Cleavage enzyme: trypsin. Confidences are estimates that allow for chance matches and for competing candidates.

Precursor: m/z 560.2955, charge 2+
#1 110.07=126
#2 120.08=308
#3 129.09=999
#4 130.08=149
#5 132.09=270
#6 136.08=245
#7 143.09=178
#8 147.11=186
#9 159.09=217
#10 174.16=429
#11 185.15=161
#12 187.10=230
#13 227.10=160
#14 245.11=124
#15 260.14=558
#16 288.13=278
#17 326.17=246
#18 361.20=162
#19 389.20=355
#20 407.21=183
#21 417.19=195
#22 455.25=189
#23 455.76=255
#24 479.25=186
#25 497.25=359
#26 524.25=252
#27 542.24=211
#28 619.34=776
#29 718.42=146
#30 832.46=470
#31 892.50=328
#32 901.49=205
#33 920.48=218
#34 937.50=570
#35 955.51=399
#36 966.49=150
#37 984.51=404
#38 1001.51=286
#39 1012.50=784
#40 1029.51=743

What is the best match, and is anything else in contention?
- TWNVPEVFK (prob. 0.99)

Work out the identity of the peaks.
{"imm F": 120.08, "y(1)": 147.11, "a(2)": 260.14, "b(2)": 288.13, "VPE internal": 326.17, "WNVP internal": 497.25, "y(5)": 619.34, "y(6)": 718.42, "y(7)": 832.46, "y(8)-NH3": 1001.51}

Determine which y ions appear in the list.
y1, y5, y6 and y7.